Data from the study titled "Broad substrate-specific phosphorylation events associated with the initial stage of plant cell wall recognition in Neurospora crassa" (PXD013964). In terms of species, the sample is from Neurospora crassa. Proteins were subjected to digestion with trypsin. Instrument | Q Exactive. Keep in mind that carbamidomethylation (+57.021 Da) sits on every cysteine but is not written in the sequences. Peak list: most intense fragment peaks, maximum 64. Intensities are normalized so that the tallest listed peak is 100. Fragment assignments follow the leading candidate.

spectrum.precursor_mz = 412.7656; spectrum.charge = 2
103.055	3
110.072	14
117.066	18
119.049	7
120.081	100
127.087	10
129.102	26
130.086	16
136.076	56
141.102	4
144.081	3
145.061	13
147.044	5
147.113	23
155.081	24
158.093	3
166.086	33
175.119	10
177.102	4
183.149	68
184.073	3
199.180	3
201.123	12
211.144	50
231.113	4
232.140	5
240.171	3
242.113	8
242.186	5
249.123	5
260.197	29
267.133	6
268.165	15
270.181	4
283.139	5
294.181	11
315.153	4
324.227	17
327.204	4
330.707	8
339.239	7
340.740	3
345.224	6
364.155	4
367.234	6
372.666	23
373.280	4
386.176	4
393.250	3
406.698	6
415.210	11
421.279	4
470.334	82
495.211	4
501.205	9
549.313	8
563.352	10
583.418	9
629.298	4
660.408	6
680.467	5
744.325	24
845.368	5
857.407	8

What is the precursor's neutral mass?
823.517 Da, calculated as (m/z − 1.00728) × 2.

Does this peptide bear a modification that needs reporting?
None.

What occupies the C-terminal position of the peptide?
The residue is lysine (K).

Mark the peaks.
a2 = 117.066 | y1-H2O = 129.102 | y1-NH3 = 130.086 | b2 = 145.061 | y1 = 147.113 | b3 = 242.113 | y2-H2O = 242.186 | y2 = 260.197 | int. GPI = 268.165 | int. IPL = 324.227 | y6++ = 340.740 | y3 = 373.280 | int. PIPL = 421.279 | y4 = 470.334 | y5 = 583.418 | b7-H2O = 660.408 | y6 = 680.467

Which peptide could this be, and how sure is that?
SGPIPLLK (confident)

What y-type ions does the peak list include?
y1, y2, y3, y4, y5 and y6.